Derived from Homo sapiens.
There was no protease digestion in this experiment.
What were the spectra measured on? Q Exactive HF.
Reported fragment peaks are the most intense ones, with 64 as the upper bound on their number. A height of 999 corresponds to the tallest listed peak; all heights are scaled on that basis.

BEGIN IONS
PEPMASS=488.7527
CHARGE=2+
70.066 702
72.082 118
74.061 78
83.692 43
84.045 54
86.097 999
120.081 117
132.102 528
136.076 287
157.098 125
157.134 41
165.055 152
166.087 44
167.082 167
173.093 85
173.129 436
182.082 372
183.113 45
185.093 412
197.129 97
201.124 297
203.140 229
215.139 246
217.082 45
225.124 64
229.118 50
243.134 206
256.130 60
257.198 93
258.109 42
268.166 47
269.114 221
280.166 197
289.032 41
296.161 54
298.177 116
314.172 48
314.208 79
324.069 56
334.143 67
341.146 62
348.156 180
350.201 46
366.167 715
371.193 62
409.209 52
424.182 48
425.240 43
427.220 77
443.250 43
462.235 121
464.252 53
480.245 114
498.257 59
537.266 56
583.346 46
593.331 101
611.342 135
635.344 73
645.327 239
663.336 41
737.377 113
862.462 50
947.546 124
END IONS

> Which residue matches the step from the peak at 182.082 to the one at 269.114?
gap=87.032; residue=serine (S); residue mass=87.032

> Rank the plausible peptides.
ELAPSLPSY - 99%

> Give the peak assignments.
70.066 -> imm(P), 84.045 -> imm(E-H2O), 86.097 -> imm(L/I), 136.076 -> imm(Y), 157.098 -> internal PS-CO, 167.082 -> internal PS-H2O, 173.129 -> internal SL-CO, 182.082 -> y1+, 183.113 -> internal SL-H2O, 185.093 -> internal PS, 201.124 -> internal SL, 215.139 -> a2+, 225.124 -> b2-H2O+, 243.134 -> b2+, 256.130 -> internal APS, 269.114 -> y2+, 280.166 -> internal PSL-H2O, 296.161 -> b3-H2O+, 298.177 -> internal PSL, 314.172 -> b3+, 348.156 -> y3-H2O+, 366.167 -> y3+, 480.245 -> precursor-NH3++, 498.257 -> b5+, 583.346 -> a6+, 593.331 -> b6-H2O+, 611.342 -> b6+, 645.327 -> y6-H2O+, 663.336 -> y6+

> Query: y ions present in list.
y1, y2, y3 and y6.

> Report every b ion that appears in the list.
b2, b3, b5 and b6.

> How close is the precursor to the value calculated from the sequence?
We calculate m/z 488.7529, so the error is -0.5 ppm.

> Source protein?
COMM domain-containing protein 2 (COMMD2, Q86X83), residues 116 to 124.